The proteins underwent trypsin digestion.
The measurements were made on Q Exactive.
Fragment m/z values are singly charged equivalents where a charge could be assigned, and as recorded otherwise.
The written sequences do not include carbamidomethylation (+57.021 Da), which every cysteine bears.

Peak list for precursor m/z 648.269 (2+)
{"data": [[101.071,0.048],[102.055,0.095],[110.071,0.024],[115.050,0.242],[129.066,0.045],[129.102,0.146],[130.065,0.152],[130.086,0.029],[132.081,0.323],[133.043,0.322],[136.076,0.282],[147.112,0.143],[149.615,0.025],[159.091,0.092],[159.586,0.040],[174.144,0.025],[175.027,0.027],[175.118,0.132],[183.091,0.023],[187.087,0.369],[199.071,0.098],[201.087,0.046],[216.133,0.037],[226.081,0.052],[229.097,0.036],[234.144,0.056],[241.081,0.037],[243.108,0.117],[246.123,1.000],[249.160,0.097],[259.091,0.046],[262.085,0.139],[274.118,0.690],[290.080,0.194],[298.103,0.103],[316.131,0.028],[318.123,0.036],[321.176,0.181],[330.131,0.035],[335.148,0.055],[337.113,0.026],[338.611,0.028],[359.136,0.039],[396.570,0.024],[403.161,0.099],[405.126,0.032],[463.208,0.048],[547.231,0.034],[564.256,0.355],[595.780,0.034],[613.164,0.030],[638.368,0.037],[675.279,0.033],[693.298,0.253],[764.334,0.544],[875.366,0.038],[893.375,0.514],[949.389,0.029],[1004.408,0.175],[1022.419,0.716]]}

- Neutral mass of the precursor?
  That works out to 1294.523 Da: (m/z − 1.00728) × 2.

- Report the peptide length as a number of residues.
  A total of 10 residues.

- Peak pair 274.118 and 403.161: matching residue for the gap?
  The peaks are 129.043 apart, matching glutamate (E) with residue mass 129.043.

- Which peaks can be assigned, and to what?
  - immonium Q, 101.071
- immonium E, 102.055
- immonium C(cam), 133.043
- immonium W, 159.091
- y1, 175.118
- EA internal, 201.087
- EE-H2O internal, 241.081
- a2, 246.123
- EE internal, 259.091
- b2, 274.118
- WE internal, 316.131
- y2-NH3, 318.123
- EEA internal, 330.131
- y2, 335.148
- b3, 403.161
- y3, 463.208
- y4-NH3, 547.231
- y4, 564.256
- y5, 693.298
- y6, 764.334
- y7-H2O, 875.366
- y7, 893.375
- y8-H2O, 1004.408
- y8, 1022.419

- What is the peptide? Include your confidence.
  * SWEEAETQCR | confident

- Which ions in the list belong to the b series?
  b2 and b3.

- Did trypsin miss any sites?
  No, none.

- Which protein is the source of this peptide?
  Brevican core protein (BCAN, Q96GW7), residues 708 to 717.